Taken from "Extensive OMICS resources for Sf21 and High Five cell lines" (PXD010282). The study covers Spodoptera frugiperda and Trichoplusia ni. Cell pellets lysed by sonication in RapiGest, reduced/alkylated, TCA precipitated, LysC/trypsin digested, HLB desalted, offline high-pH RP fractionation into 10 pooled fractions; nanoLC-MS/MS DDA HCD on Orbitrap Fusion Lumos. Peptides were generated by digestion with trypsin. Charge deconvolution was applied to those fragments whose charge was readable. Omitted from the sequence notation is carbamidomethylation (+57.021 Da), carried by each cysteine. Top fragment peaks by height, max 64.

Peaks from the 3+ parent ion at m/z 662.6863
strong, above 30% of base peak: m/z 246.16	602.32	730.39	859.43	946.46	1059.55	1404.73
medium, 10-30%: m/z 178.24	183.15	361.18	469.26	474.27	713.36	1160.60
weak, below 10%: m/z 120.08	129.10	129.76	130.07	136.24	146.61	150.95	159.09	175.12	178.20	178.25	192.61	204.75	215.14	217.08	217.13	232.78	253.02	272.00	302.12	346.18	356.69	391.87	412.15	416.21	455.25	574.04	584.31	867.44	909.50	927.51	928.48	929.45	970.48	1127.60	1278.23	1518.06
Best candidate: LPGKWPFTLSEQQLDAR
Posterior probability: 99%
Modifications: none; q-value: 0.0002; From protein: Sorting nexin-27 isoform X3 (LOC113493767, A0A7E5VGY4); Position in protein: 222-238; Organism: Trichoplusia ni; Residues the ladder does not order: L1-W5, P6-F7
Ions assigned: [(120.08, "F immonium"), (159.09, "W immonium"), (175.12, "y1"), (183.15, "a2"), (215.14, "int TL"), (217.08, "int SE"), (246.16, "y2"), (346.18, "int PFT"), (356.69, "y6-H2O^2"), (361.18, "y3"), (455.25, "b8-H2O^2"), (469.26, "int PGKW"), (474.27, "y4"), (584.31, "y5-H2O"), (602.32, "y5"), (713.36, "y6-NH3"), (730.39, "y6"), (859.43, "y7"), (909.50, "b8-H2O"), (927.51, "b8"), (928.48, "y16-NH3^2"), (929.45, "y8-NH3"), (946.46, "y8"), (1059.55, "y9"), (1127.60, "b10"), (1160.60, "y10"), (1404.73, "y12")]